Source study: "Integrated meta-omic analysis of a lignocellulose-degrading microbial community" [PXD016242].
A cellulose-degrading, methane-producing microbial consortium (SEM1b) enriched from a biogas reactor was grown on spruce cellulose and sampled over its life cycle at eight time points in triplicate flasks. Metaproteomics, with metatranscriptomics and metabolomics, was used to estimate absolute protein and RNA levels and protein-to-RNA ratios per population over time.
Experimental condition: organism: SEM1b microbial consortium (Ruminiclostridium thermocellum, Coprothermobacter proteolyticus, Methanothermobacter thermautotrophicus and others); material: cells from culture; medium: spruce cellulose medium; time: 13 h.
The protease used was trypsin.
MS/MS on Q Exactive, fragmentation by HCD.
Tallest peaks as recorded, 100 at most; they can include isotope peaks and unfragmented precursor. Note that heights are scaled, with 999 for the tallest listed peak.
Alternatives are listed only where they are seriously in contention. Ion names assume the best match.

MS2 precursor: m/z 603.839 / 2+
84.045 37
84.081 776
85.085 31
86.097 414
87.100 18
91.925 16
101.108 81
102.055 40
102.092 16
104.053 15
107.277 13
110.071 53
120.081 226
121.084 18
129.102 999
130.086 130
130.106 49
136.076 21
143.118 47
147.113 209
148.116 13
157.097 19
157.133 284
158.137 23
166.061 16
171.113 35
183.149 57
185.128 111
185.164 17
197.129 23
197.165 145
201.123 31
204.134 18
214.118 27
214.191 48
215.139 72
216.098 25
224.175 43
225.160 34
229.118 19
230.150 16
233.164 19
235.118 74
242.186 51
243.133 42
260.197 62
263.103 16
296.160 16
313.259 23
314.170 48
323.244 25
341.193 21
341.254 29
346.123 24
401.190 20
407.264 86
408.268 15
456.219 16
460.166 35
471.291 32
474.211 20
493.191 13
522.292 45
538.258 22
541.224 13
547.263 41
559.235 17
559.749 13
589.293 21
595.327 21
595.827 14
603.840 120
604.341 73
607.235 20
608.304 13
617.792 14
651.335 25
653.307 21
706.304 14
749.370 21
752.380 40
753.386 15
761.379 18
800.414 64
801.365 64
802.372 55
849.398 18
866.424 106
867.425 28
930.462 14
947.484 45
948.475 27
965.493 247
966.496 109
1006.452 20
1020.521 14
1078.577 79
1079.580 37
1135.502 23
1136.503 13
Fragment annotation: y1 147.113; y2 260.197; y3 407.264; y4 522.292; y5 651.335; y6 752.380; y7 866.424; y8 965.493; y9 1078.577; b2 242.186; b3 341.254; b7 800.414; b8 947.484; y1-18 129.102; y1-17 130.086; y7-17 849.398; y8-17 948.475; b2-18 224.175; b2-17 225.160; b3-18 323.244; b8-17 930.462; a1 101.108; a2 214.191; a3 313.259; precursor-17^2 595.327; precursor^2 603.840; internal TED 346.123; internal NTED 460.166; internal TEDF 493.191; E-18 immonium 84.045; K-17 immonium 84.081; L/I immonium 86.097; E immonium 102.055; F immonium 120.081; K-17 immonium isotope 85.085; L/I immonium isotope 87.100; F immonium isotope 121.084; y1-18 isotope 130.106; y1 isotope 148.116; y3 isotope 408.268; precursor-17^2 isotope 595.827; precursor^2 isotope 604.341; y6 isotope 753.386; y7 isotope 867.425; y8 isotope 966.496; y9 isotope 1079.580
Putative IDs:
* KIVNTEDFLK (prob. 0.99)
Modified residues: none; Formula: C55H91N13O17; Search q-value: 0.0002; Species: Acetivibrio thermocellus; Order not fixed by the main ion series: none
Probably co-isolated: TKPHVNIGTIGHVDHGK/3 at m/z 604.00, with y2 204.134; b2 230.150; y3 341.193; y4 456.219; y7 749.370; y10 1020.521